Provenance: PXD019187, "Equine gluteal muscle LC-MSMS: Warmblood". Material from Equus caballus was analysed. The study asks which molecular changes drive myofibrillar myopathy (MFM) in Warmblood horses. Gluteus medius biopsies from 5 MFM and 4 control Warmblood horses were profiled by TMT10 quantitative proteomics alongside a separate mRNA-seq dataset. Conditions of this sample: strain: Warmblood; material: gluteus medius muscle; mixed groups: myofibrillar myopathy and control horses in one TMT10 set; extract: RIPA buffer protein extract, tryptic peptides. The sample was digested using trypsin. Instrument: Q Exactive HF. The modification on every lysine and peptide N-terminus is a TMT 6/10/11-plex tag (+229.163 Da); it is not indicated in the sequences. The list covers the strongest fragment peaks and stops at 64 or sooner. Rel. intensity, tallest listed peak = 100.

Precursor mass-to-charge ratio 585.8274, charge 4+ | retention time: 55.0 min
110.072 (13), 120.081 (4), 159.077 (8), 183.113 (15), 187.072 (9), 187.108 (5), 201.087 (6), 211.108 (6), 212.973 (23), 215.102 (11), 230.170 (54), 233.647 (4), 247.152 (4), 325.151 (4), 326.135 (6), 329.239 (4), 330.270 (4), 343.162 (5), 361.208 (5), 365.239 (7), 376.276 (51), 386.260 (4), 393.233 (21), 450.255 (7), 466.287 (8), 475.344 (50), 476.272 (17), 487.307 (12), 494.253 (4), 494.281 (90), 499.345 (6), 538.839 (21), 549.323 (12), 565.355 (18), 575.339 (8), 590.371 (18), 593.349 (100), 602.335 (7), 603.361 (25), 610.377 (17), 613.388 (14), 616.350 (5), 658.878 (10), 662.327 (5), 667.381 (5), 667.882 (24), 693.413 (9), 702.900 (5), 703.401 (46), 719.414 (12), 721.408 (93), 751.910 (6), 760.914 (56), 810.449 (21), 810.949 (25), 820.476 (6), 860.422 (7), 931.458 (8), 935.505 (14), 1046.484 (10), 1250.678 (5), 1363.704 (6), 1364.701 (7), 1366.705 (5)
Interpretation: YTVQVDAEEKEDVK (confidence 99%)
Elemental formula: C95[13C]12H173N20[15N]3O34
Calculated mass: 2339.2829 Da
Explained intensity: 80%
Bond coverage: 13 of 13
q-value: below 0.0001
Neutral mass: 2339.280 Da
Order not fixed by the main ion series: none
Fragment annotation:
ion	m/z
int. DA-CO	159.077
int. DA	187.072
int. VD-CO	187.108
int. AE	201.087
int. VD	215.102
cleaved tag	230.170
int. QVD	343.162
a1+	365.239
y1+	376.276
b1+	393.233
a2+	466.287
y2+	475.344
b2-H2O+	476.272
int. EK	487.307
b2+	494.281
y5++	538.839
a3+	565.355
b3-H2O+	575.339
y3+	590.371
b3+	593.349
int. KED	602.335
y6++	603.361
int. EEK	616.350
y7-H2O++	658.878
y7++	667.882
a4+	693.413
y8++	703.401
y4+	719.414
b4+	721.408
y9-H2O++	751.910
y9++	760.914
y10++	810.449
y10++ iso1	810.949
b5+	820.476
b6+	935.505